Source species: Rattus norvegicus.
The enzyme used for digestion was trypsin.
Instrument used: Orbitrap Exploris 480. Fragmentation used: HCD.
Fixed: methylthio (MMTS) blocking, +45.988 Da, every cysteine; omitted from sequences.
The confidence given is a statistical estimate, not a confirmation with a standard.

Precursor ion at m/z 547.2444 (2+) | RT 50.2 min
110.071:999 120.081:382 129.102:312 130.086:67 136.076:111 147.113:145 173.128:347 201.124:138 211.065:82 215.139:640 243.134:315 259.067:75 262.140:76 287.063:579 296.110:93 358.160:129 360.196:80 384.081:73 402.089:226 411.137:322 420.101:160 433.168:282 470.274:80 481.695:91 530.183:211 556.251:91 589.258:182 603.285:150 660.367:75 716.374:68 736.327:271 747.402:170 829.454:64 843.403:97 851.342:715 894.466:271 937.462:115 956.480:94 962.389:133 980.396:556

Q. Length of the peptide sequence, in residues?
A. 9 residues.

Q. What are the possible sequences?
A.
* IEDFGVHCK	firm

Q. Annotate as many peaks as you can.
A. y1+ 147.113; y2+ 296.110; y3+ 433.168; y5+ 589.258; y6+ 736.327; y8+ 980.396; b2+ 243.134; b3+ 358.160; y1-H2O+ 129.102; y1-NH3+ 130.086; y8-H2O+ 962.389; y8-H2O++ 481.695; a2+ 215.139; HC-CO internal 259.067; HC internal 287.063; Imm-H 110.071; Imm-F 120.081

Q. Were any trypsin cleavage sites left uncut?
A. Missed cleavages: none.

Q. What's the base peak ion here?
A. Identity of m/z 110.071: Imm-H - the immonium ion of histidine.

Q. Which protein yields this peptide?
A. COP9 signalosome complex subunit 5 (Cops5, F7EUU4), residues 266 to 274.

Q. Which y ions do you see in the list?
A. y1, y2, y3, y5, y6 and y8.